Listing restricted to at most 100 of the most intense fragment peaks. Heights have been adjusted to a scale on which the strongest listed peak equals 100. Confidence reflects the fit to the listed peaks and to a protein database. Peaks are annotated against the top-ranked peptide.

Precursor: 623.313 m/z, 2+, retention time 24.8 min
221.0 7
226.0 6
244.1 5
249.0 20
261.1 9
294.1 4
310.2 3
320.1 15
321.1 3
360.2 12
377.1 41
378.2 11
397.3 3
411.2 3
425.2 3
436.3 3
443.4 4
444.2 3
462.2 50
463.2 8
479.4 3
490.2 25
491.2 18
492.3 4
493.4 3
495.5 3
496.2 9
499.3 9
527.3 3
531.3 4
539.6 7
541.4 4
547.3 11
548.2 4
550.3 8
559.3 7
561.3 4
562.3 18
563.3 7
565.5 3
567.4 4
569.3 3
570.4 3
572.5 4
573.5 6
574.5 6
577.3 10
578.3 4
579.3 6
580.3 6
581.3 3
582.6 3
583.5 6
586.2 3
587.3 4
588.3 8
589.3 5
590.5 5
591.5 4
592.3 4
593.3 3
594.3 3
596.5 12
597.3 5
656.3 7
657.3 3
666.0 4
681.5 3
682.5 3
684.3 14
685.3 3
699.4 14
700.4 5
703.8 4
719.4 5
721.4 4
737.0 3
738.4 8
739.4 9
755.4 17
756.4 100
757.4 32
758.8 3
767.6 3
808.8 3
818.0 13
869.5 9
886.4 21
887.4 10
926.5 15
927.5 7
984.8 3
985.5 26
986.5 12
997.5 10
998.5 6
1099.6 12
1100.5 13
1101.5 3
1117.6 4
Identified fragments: 261.1 y_2, 360.2 y_3, 491.2 y_4, 562.3 y_5, 699.4 y_6, 756.4 y_7, 869.5 y_8, 926.5 y_9, 997.5 y_10, 499.3 y_10²⁺, 249.0 b_2, 320.1 b_3, 377.1 b_4, 490.2 b_5, 547.3 b_6, 684.3 b_7, 755.4 b_8, 886.4 b_9, 985.5 b_10, 1099.6 b_11, 550.3 b_11²⁺, 244.1 y_2-NH3, 739.4 y_7-NH3, 462.2 a_5, 656.3 a_7, 378.2 b_4 isotope, 492.3 y_4 isotope, 548.2 b_6 isotope, 563.3 y_5 isotope, 685.3 b_7 isotope, 700.4 y_6 isotope, 757.4 y_7 isotope, 887.4 b_9 isotope, 927.5 y_9 isotope, 986.5 b_10 isotope, 998.5 y_10 isotope
Assignment: (pyro)-QHAGIGHAMVNK
How sure: 99%
Alternative assignments: -
Share of listed intensity explained: 67%
Stretches of unproven order: Q1-H2

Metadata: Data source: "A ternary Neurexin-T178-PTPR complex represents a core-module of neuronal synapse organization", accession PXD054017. Species in the dataset: Mus musculus and Rattus norvegicus. The sample: material: brain membrane fraction; treatment: affinity purification with anti-NRX1-3; method: Orbitrap Elite, CID top10. Protease for the digest: trypsin. Dissociation method: CID. Low-resolution MS/MS; allow 0.5 m/z on fragment masses.